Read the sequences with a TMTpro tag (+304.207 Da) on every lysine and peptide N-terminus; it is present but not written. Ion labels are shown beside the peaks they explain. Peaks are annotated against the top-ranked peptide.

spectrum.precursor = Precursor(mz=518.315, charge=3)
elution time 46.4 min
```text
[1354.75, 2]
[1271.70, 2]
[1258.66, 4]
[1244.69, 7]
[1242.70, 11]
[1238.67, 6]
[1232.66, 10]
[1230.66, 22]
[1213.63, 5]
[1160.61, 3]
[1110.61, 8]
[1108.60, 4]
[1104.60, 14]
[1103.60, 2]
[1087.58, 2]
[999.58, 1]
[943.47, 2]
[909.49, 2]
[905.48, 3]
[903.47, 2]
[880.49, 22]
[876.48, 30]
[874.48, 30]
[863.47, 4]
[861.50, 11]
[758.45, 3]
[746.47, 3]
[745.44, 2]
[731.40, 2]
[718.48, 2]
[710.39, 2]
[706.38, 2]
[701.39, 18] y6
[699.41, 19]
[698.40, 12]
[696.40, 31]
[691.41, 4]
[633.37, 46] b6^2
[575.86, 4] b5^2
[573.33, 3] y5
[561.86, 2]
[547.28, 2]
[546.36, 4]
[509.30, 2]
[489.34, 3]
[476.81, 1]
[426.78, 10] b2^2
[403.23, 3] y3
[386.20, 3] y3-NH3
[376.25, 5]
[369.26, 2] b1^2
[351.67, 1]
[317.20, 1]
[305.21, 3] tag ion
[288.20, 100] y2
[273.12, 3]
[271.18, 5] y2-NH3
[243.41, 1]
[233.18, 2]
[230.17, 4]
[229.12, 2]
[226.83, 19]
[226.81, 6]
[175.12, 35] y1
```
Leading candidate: KDQGIDLR, probability 99%
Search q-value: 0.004
Neutral mass: 1551.923 Da
Order not shown by the fragments: G4-I5

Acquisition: The enzyme used for digestion was trypsin. Data acquired on Orbitrap Fusion Lumos.